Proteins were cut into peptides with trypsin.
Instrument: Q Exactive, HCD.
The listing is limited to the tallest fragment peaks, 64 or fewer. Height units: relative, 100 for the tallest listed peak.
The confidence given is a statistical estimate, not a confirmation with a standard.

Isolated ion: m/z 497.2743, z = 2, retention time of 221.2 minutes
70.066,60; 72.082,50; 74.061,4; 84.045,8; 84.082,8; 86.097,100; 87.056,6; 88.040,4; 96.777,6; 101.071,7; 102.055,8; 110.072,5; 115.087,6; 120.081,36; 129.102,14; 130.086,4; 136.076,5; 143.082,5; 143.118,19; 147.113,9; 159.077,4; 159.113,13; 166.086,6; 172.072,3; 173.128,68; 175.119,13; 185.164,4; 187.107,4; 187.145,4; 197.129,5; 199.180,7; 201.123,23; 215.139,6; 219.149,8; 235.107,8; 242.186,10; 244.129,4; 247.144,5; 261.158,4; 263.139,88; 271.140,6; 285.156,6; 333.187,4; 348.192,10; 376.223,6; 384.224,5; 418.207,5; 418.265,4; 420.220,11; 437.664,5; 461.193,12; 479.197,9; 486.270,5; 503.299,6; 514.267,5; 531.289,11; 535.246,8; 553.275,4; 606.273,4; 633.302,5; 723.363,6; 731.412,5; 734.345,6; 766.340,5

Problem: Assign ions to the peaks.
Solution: 166.09 y1 | 263.14 y2 | 376.22 y3 | 201.12 b2 | 348.19 b3 | 731.41 b7 | 486.27 b5-H2O | 173.13 a2 | 172.07 int. GN | 219.15 int. FV-CO | 247.14 int. FV | 261.16 int. IF | 271.14 int. VGN | 285.16 int. GNL | 384.22 int. VGNL | 418.21 int. FVGN | 70.07 imm(P) | 72.08 imm(V) | 86.10 imm(L/I) | 87.06 imm(N) | 120.08 imm(F)

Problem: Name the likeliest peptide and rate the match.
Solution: SIFVGNLPF
Probability correct: 0.95

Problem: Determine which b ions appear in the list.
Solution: b2, b3 and b7.

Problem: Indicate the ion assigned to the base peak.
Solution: The m/z 86.097 peak is imm(L/I), meaning the immonium ion of leucine or isoleucine.

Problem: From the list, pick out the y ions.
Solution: y1, y2 and y3.